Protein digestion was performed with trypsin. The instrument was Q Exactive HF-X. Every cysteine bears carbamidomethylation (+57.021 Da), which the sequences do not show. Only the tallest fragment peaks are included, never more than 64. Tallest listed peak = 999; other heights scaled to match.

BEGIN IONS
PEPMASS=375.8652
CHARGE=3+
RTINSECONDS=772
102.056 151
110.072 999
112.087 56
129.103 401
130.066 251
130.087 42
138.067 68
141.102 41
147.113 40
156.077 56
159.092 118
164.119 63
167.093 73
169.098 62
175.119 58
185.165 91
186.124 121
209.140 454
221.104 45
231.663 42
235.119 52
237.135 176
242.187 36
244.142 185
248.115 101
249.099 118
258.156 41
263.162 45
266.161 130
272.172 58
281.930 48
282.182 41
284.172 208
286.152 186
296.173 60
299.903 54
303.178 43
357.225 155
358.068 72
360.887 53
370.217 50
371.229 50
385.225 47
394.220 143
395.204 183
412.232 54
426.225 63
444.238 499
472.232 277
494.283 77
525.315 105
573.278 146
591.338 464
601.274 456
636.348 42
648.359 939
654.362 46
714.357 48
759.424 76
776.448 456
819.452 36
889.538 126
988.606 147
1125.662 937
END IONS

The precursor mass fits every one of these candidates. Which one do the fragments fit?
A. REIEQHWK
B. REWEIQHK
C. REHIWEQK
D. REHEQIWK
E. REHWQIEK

Option B. The matched b and y ions number 2 for A, 10 for B, 2 for C, 2 for D and 2 for E.

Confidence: 99%
Fragment matches:
- Imm-E, 102.06
- Imm-H, 110.07
- Imm-R-17, 112.09
- y1-18, 129.10
- y1-17, 130.09
- y1, 147.11
- Imm-W, 159.09
- a2, 258.16
- y4^2, 263.16
- y2-18, 266.16
- y2, 284.17
- b2, 286.15
- y3-18, 394.22
- y3-17, 395.20
- y3, 412.23
- a3, 444.24
- b3, 472.23
- y4, 525.32
- a4, 573.28
- b4, 601.27
- y5-18, 636.35
- y5, 654.36
- b5, 714.36